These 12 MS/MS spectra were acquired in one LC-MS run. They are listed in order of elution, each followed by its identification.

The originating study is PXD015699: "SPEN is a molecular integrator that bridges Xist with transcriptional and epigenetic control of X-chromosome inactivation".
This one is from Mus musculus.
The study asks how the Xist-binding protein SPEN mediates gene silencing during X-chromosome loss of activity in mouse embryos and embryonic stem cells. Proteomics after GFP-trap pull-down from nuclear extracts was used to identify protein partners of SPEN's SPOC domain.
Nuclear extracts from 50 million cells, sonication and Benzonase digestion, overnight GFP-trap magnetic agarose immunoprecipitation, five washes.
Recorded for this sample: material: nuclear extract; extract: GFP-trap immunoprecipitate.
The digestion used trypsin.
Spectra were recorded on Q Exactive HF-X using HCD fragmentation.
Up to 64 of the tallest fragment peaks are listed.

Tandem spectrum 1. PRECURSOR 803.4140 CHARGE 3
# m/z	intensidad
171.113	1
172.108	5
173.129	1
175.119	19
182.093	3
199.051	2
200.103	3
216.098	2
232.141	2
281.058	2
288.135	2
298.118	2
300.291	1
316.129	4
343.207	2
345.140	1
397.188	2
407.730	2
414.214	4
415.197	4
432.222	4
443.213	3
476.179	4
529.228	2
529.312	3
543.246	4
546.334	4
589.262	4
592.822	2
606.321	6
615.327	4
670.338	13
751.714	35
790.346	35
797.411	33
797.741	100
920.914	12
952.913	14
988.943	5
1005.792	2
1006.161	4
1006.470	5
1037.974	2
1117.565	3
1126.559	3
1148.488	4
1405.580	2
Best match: RQEEGERPIELQEERPSAVR - 0.90
Precursor neutral mass: 2407.220 Da
Explained peaks:
- 797.741: precursor-NH3^3
- 797.411: precursor-H2O^3
- 175.119: y1
- 414.214: b3
- 543.246: b4
- 1117.565: b19^2
- 1126.559: y19^2
- 529.312: y5
- 443.213: b7^2
- 397.188: b3-NH3
- 592.822: y10^2
- 407.730: y7^2
- 343.207: y6^2
- 171.113: int(AV)

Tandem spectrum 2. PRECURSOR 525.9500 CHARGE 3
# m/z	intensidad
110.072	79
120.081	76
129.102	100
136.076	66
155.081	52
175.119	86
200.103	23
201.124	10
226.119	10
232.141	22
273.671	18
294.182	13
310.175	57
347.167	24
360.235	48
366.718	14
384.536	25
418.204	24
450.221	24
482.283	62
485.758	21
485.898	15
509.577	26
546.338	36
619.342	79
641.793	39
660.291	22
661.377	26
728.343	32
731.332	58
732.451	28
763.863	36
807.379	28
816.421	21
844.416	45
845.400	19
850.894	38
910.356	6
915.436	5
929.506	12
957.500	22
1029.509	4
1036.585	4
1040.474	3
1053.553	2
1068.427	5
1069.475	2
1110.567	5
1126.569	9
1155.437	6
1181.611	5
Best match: TRDSAEAIIHGLHR - 0.90
Precursor neutral mass: 1574.828 Da
Explained peaks:
- 175.119: y1
- 619.342: y5
- 110.072: imm(H)
- 482.283: y4
- 731.332: b7
- 310.175: y5^2
- 844.416: b8
- 660.291: b6
- 957.500: b9
- 816.421: a8
- 366.718: y6^2
- 929.506: a9

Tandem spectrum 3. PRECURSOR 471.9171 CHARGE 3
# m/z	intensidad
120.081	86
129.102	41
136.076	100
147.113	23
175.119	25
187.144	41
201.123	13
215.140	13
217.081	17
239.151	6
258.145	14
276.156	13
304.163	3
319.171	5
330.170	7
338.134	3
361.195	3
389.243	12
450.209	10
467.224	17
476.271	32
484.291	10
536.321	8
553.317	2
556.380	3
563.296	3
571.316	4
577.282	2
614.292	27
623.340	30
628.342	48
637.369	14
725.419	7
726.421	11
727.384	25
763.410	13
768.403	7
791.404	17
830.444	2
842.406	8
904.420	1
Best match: VRVESGYFSLEK - 0.99
Precursor neutral mass: 1412.729 Da
Explained peaks:
- 136.076: imm(Y)
- 120.081: b2-NH3^2
- 628.342: b6
- 129.102: y1-H2O
- 476.271: y4
- 623.340: y5
- 147.113: y1
- 217.081: int(ES)
- 791.404: b7
- 258.145: y2-H2O
- 763.410: a7
- 201.123: int(SL)
- 276.156: y2
- 389.243: y3
- 484.291: b4
- 239.151: b2-NH3
- 571.316: b5

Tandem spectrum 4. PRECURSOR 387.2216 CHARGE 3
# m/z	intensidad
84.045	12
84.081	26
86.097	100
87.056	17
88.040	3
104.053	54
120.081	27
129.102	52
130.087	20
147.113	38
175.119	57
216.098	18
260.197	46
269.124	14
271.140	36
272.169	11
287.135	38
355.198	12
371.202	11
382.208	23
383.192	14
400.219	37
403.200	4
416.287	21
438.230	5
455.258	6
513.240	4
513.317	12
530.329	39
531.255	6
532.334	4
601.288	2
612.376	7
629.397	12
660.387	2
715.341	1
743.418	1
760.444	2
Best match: QSALMVNGVLK - 0.99
Precursor neutral mass: 1158.643 Da
Explained peaks:
- 86.097: imm(L/I)
- 104.053: imm(M)
- 129.102: y1-H2O
- 260.197: y2
- 530.329: y5
- 287.135: b3
- 147.113: y1
- 400.219: b4
- 271.140: int(VNG)
- 84.081: imm(K-NH3)
- 382.208: b4-H2O
- 416.287: y4
- 130.087: y1-NH3
- 216.098: b2
- 87.056: imm(N)
- 383.192: b4-NH3
- 269.124: b3-H2O
- 629.397: y6
- 84.045: imm(Q-NH3)
- 612.376: y6-NH3
- 531.255: b5
- 403.200: int(SALM)
- 760.444: y7
- 743.418: y7-NH3

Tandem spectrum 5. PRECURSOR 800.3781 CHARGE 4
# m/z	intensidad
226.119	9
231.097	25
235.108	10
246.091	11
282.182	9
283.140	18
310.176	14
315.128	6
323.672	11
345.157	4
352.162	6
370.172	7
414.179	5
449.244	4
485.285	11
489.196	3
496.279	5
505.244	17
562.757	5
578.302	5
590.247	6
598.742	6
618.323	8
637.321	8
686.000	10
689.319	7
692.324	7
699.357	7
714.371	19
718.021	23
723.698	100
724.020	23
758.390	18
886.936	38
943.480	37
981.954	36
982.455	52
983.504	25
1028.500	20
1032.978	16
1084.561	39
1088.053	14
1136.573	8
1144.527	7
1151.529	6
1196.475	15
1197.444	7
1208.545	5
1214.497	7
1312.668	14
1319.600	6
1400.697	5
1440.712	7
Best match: TEFSGSNSSSETVLSSSAQDITAVNSSSYKK - 0.90
Precursor neutral mass: 3197.483 Da
Explained peaks:
- 1084.561: y10
- 886.936: y17^2
- 943.480: y18^2
- 983.504: y9
- 231.097: b2
- 1196.475: b12-H2O
- 1312.668: y12
- 699.357: y6
- 1197.444: b12-NH3
- 1440.712: y13
- 1214.497: b12
- 315.128: int(AQD)

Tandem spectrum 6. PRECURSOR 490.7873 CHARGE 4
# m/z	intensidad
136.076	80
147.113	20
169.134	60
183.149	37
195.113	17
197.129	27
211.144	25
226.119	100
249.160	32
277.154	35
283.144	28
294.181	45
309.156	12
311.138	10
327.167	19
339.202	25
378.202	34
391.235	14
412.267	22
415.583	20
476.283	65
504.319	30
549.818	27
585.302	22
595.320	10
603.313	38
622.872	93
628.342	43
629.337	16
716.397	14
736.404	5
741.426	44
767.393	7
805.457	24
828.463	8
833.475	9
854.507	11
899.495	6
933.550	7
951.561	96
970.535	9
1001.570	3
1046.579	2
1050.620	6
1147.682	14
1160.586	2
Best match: YLTPQLPPVPIISEHKK - 0.99
Precursor neutral mass: 1959.120 Da
Explained peaks:
- 226.119: int(PQ)
- 951.561: y8
- 622.872: y11^2
- 136.076: imm(Y)
- 476.283: y8^2
- 169.134: int(PV-CO)
- 294.181: int(PPV)
- 741.426: y6
- 628.342: y5
- 603.313: b5
- 183.149: int(LP-CO)
- 277.154: b2
- 378.202: b3
- 249.160: a2
- 504.319: int(PPVPI)
- 197.129: int(PV)
- 211.144: int(LP)
- 339.202: int(PQL)
- 412.267: y3
- 585.302: b5-H2O
- 147.113: y1
- 415.583: y11^3
- 327.167: int(TPQ)
- 195.113: int(PP)
- 1147.682: y10
- 391.235: int(PPVP)
- 716.397: b6
- 309.156: int(TPQ-H2O)
- 854.507: y7
- 933.550: y8-H2O
- 1050.620: y9

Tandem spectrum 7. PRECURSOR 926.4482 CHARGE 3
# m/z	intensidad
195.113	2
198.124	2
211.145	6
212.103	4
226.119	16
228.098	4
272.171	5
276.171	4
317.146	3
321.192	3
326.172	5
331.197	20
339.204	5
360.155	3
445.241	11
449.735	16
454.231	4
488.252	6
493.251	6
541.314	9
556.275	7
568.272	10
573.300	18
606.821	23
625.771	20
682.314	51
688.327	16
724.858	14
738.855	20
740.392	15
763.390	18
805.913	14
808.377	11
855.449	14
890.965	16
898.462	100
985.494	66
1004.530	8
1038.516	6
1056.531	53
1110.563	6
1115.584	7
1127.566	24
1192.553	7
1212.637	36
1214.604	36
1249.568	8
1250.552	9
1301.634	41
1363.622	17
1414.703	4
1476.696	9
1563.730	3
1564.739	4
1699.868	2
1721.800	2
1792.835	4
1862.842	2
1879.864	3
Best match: LPQWTHPNSMGNLSSAASPLDQNPSK - 0.99
Precursor neutral mass: 2776.323 Da
Explained peaks:
- 898.462: y8
- 985.494: y9
- 1056.531: y10
- 682.314: b12^2
- 1301.634: y13
- 1214.604: y12
- 1127.566: y11
- 738.855: b13^2
- 331.197: y3
- 573.300: y5
- 763.390: b6
- 1363.622: b12
- 688.327: y6
- 449.735: y8^2
- 226.119: int(PQ)
- 445.241: y4
- 568.272: int(PLDQN)
- 1476.696: b13
- 1249.568: b11
- 1192.553: b10
- 556.275: y5-NH3
- 211.145: b2
- 493.251: y9^2
- 1038.516: y10-H2O
- 326.172: int(PLD)
- 339.204: b3
- 454.231: int(PLDQ)
- 212.103: int(PN)
- 1564.739: b14 13C
- 1414.703: y14
- 1792.835: b17
- 317.146: int(SSAA)
- 1563.730: b14
- 1879.864: b18
- 321.192: b3-H2O
- 1721.800: b16
- 1862.842: b18-NH3
- 198.124: int(PQ-CO)

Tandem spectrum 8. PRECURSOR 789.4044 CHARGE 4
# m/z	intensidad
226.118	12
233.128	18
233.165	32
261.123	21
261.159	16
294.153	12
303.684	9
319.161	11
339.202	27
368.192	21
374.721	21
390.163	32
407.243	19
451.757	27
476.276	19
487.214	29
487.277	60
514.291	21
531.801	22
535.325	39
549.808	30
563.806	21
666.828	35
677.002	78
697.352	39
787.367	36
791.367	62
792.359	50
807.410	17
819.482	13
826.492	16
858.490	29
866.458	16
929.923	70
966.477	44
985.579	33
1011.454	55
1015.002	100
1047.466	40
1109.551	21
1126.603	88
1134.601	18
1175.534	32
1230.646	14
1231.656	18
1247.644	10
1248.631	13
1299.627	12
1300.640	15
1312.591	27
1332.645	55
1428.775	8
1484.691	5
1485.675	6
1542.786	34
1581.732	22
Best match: FLEHKGPVFAPPYEPLPESVKFYYDGK - 0.90
Precursor neutral mass: 3153.588 Da
Explained peaks:
- 1015.002: y17^2
- 1126.603: b10
- 677.002: y17^3
- 1332.645: y11
- 792.359: y6
- 966.477: y16^2
- 697.352: int(PPYEPL)
- 666.828: y11^2
- 1542.786: y13
- 233.165: a2
- 390.163: int(PYE)
- 563.806: b10^2
- 261.159: b2
- 319.161: y3

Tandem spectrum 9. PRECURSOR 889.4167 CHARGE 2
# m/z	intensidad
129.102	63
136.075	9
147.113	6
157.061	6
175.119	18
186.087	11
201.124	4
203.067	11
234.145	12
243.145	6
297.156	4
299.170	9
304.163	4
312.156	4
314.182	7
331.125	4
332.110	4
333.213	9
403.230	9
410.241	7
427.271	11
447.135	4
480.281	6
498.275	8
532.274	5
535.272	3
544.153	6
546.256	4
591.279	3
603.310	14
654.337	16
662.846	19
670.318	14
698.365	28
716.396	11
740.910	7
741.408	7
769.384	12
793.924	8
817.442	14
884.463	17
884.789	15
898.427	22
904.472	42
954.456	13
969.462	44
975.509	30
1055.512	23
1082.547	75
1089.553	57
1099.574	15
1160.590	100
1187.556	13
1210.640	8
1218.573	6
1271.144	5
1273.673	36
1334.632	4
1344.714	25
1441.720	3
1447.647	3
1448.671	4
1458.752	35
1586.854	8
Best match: ISENFYFDLNSDSVK - 0.90
Precursor neutral mass: 1776.819 Da
Explained peaks:
- 129.102: y1-H2O
- 1187.556: y10
- 136.075: imm(Y)
- 333.213: y3
- 147.113: y1
- 1334.632: y11
- 201.124: b2
- 1448.671: y12
- 312.156: b3-H2O
- 535.272: y5
- 591.279: b5
Probably co-isolated: KGGPSAGDVEAIKNAIANASTLAEVER (3+), giving y1 175.119, b3 243.145, y2 304.163, y3 403.230, y4 532.274, y5 603.310, b8 670.318, y6 716.396, b9 769.384, y7 817.442, b10 898.427, y8 904.472, b11 969.462, y9 975.509, b12 1082.547, y10 1089.553, y11 1160.590, b13 1210.640, y12 1273.673, y13 1344.714, y14 1458.752, y15 1586.854

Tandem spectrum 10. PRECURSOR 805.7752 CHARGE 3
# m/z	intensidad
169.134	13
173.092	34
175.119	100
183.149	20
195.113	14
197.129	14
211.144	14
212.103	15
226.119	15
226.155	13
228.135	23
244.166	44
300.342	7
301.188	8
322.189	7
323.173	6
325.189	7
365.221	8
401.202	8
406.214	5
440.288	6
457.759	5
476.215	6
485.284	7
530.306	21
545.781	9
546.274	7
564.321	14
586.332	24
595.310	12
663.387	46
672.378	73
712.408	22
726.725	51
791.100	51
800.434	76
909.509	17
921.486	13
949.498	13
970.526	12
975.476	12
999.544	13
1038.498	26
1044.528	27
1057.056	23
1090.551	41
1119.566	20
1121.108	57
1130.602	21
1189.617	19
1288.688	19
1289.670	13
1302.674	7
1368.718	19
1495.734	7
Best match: TALDTFGRIDVVVNNAGILRDR - 0.90
Precursor neutral mass: 2414.304 Da
Explained peaks:
- 175.119: y1
- 1121.108: b21^2
- 663.387: y12^2
- 1090.551: b10
- 173.092: b2
- 1057.056: y19-NH3^2
- 712.408: y6-NH3
- 1189.617: b11
- 1288.688: b12
- 564.321: y10^2
- 999.544: y18-NH3^2
- 595.310: b11^2
- 545.781: b10^2
- 365.221: y6^2
- 401.202: b4
- 457.759: y8^2

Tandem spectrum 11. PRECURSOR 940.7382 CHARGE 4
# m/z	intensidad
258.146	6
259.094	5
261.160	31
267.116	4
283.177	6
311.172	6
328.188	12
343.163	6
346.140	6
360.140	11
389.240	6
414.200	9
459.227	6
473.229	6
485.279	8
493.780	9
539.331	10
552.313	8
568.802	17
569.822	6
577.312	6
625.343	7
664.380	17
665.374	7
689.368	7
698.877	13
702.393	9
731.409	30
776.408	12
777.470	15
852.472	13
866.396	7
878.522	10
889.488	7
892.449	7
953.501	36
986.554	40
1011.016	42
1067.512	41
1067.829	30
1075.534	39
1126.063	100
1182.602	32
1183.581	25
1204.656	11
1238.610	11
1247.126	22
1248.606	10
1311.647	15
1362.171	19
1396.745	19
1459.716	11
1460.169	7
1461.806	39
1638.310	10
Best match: IFPKPNLNITEEITEDSDEIPSQFISRKELEK - 0.90
Precursor neutral mass: 3758.924 Da
Explained peaks:
- 1126.063: y19^2
- 1011.016: y17^2
- 1075.534: y18^2
- 1461.806: y12
- 953.501: y16^2
- 1182.602: y20^2
- 261.160: b2
- 731.409: y12^2
- 1247.126: y21^2
- 1396.745: b12
- 1362.171: y23^2
- 664.380: int(PKPNLN)
- 1311.647: y22^2
- 698.877: b12^2
- 852.472: y14^2
- 360.140: int(TEE)
- 1238.610: y21-NH3^2
- 552.313: int(PNLNI)
- 283.177: b5-H2O^2
- 258.146: y2-H2O
- 389.240: y3
- 259.094: int(EE)

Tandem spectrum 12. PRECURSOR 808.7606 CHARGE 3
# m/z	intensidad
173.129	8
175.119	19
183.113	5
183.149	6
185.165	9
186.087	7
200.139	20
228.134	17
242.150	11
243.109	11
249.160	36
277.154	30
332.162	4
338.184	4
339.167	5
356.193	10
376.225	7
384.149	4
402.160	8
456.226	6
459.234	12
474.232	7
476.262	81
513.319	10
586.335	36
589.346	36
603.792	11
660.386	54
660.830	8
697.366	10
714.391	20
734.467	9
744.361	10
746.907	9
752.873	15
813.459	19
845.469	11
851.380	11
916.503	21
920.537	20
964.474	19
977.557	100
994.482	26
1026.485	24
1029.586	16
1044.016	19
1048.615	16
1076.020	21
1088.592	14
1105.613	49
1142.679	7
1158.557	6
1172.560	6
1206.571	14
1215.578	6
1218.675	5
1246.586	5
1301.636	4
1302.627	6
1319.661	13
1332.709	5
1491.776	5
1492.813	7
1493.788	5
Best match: GSQEGTKYIQNLQGLFALPFGR - 0.99
Precursor neutral mass: 2423.260 Da
Explained peaks:
- 977.557: y9
- 476.262: y4
- 660.386: y6
- 1105.613: y10
- 249.160: int(YI-CO)
- 589.346: y5
- 277.154: int(YI)
- 920.537: y8
- 200.139: int(NL-CO)
- 175.119: y1
- 964.474: b9
- 228.134: int(NL)
- 752.873: b14^2
- 1206.571: b11
- 1088.592: y10-NH3
- 1319.661: b12
- 459.234: y4-NH3
- 243.109: int(QN)
- 242.150: int(IQ)
- 603.792: b11^2
- 744.361: b14-NH3^2
- 356.193: int(IQN)
- 402.160: b4
- 186.087: int(QG)
- 474.232: b9-NH3^2
- 1302.627: b12-NH3
- 384.149: b4-H2O